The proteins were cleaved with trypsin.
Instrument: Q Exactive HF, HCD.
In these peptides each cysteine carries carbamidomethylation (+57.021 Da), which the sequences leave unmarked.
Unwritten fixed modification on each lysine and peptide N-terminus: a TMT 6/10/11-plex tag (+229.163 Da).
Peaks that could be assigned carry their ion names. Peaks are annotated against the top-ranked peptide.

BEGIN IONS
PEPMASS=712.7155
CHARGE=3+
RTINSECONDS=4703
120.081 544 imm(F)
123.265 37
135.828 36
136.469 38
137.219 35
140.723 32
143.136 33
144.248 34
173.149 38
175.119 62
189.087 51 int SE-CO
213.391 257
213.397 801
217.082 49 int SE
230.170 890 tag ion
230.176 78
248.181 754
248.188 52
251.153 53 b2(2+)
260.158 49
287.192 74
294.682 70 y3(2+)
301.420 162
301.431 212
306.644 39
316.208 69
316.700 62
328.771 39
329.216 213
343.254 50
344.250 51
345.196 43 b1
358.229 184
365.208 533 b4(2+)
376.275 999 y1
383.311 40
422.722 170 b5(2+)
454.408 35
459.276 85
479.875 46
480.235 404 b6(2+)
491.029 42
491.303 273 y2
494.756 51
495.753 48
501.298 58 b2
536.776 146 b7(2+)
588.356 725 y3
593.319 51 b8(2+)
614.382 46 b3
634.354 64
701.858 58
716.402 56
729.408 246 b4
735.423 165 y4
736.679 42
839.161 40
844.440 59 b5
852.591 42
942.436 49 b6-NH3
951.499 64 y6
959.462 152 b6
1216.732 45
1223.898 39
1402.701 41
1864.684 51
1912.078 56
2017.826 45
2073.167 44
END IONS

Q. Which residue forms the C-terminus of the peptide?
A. K, that is, lysine.

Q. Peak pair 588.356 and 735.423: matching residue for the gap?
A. The gap amounts to 147.067; the matching residue is phenylalanine (F) at residue mass 147.068.

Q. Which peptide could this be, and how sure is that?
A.
* DRIN(+0.98)DDLISEFPDK: 99%

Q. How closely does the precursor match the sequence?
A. Theoretical m/z 712.7123; mass error +4.4 ppm.

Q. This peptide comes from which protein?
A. Disks large homolog 2 (Dlg2, Q91XM9), residues 673 to 686.

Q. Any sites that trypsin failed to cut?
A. Yes, 1: after R2.